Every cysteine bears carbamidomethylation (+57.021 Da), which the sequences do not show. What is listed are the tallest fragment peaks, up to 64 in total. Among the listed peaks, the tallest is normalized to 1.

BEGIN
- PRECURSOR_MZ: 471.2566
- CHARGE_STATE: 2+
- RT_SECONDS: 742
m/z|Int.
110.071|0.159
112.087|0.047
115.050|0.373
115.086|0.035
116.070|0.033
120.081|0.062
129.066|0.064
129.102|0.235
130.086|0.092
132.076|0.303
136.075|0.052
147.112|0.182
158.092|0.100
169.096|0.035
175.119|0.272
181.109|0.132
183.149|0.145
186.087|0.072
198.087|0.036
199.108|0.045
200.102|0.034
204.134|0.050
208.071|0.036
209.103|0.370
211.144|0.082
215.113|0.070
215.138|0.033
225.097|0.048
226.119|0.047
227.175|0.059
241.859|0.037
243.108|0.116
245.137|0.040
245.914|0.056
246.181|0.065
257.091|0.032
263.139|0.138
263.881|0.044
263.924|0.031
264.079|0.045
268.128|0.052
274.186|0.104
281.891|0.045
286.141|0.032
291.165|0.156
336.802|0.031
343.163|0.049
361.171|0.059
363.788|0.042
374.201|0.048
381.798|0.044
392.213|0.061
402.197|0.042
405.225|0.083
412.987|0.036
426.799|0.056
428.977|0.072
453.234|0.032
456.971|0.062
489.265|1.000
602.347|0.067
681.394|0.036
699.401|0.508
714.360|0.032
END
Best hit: GGQPLPTSGK (firm)
Modified residues: none
Elemental formula: C40H68N12O14
Calculated monoisotopic mass: 940.4978 Da
Matched intensity: 57%
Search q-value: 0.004
Order not shown by the fragments: none
Peak labels: 147.112 y1; 204.134 y2; 291.165 y3; 392.213 y4; 489.265 y5; 245.137 y5^2+; 602.347 y6; 699.401 y7; 115.050 b2; 243.108 b3; 129.102 y1-18; 130.086 y1-17; 374.201 y4-18; 681.394 y7-18; 405.225 y8-18^2+; 225.097 b3-18; 215.113 a3; 158.092 GQ-28 internal; 183.149 PL-28 internal; 186.087 GQ internal; 199.108 PT internal; 211.144 PL internal; 226.119 QP internal; 268.128 PTS-18 internal; 286.141 PTS internal; 343.163 PTSG internal

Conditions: Protease: trypsin. Fragmentation: HCD; instrument: Q Exactive.